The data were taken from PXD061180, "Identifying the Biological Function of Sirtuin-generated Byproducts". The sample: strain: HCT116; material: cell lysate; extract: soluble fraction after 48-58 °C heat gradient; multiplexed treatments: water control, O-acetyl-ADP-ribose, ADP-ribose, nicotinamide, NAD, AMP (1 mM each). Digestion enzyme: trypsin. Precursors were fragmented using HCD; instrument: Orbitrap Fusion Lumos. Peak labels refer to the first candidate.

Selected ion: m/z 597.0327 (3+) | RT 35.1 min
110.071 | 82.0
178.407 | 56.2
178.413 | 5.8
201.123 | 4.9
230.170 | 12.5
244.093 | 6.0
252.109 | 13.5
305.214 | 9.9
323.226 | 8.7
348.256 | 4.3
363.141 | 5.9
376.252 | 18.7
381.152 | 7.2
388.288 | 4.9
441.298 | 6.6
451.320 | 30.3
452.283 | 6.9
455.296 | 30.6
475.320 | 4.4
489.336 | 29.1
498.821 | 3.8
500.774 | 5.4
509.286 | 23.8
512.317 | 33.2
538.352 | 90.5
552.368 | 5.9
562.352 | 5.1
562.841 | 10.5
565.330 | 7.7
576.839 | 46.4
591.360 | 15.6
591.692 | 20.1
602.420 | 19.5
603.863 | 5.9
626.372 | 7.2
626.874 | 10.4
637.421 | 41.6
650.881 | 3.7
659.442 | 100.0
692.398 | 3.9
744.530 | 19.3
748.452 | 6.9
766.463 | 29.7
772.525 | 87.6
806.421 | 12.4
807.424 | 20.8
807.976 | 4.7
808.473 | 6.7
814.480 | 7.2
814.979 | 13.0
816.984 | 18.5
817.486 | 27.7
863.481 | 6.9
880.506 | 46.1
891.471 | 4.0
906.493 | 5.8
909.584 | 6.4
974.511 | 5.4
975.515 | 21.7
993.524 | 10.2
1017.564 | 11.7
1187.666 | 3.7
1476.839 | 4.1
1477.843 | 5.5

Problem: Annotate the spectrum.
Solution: y1 +K[+304.2071] = 451.32, y2 +S = 538.35, y3 +V = 637.42, y4 +E = 766.46, y5 +N = 880.51, y6 +H = 1017.56, y6(2+) = 509.29, y8 +GI = 1187.67, y9(2+) +L = 650.88, b1 +[+304.2071]-A = 376.25, b2 +I = 489.34, b3 +L = 602.42, b4 +G = 659.44, b5 +I = 772.53, b6 +H = 909.58, b6(2+) = 455.30, b7(2+) +N = 512.32, b8(2+) +E = 576.84, b9(2+) +V = 626.37, y4-H2O = 748.45, y5-NH3 = 863.48, y6-NH3(2+) = 500.77, a1 = 348.26, a5 = 744.53, precursor-NH3(3+) = 591.36, internal-NE = 244.09, internal-HN = 252.11, internal-HNE-H2O = 363.14, internal-HNE = 381.15, immonium H = 110.07, intact tag = 305.21, precursor-NH3(3+)+i = 591.69, b9(2+)+i = 626.87

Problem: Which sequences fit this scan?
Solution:
- [+304.2071]-AILGIHNEVSK[+304.2071] (prob. 0.99)

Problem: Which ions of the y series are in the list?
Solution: y1, y2, y3, y4, y5, y6, y8 and y9.

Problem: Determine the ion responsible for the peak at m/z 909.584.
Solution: Assignment for m/z 909.584: b6, i.e. the first 6 residues (AILGIH), charge 1+.

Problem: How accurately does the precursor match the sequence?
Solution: Against the calculated m/z of 597.0324, the error is +0.5 ppm.